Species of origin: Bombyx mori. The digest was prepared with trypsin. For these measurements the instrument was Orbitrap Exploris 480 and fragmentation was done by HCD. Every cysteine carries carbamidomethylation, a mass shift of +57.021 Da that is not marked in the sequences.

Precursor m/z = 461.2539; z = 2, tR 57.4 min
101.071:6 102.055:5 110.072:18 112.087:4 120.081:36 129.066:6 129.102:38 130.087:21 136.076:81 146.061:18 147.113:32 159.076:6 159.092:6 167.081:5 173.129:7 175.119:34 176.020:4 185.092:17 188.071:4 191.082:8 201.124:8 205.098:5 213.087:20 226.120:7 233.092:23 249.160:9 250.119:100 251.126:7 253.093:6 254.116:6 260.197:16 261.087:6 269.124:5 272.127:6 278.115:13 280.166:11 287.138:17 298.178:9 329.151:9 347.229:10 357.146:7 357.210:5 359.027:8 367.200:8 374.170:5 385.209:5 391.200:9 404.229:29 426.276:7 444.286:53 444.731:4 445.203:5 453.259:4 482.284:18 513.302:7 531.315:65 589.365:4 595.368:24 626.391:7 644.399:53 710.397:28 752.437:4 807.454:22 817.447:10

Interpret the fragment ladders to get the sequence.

For the precursor at m/z 461.2539 in charge state 2+, the neutral mass is 920.493 Da.

From the C-terminus, the y series, with water plus one proton (19.018) as its origin:
y1 147.113: +128.095 = K
y2 260.197: +113.084 = L/I
y3 347.229: +87.032 = S
y4 444.286: +97.057 = P
y5 531.315: +87.029 = S
y6 644.399: +113.084 = L/I
y7 807.454: +163.055 = Y
The last y ion falls 114.05 short of MH+, which corresponds to N

Start at 1.007 (a proton) and follow the b series from the N-terminus:
b2 278.115: +277.108 = a gap, perhaps N + Y
b3 391.200: +113.085 = L/I

Assigned peptide NYLSPSLK, theoretical mass 920.497 Da. The mass differences alone cannot distinguish L from I.

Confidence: 99%
Fragment ions: 129.102 y1-H2O, 130.087 y1-NH3, 136.076 imm Y, 147.113 y1, 167.081 internal SP-H2O, 173.129 internal LS-CO, 185.092 internal SP, 201.124 internal LS, 250.119 a2, 254.116 internal SPS-H2O, 260.197 y2, 261.087 b2-NH3, 272.127 internal SPS, 278.115 b2, 280.166 internal LSP-H2O, 298.178 internal LSP, 347.229 y3, 374.170 b3-NH3, 385.209 internal LSPS, 391.200 b3, 426.276 y4-H2O, 444.286 y4, 513.302 y5-H2O, 531.315 y5, 626.391 y6-H2O, 644.399 y6, 807.454 y7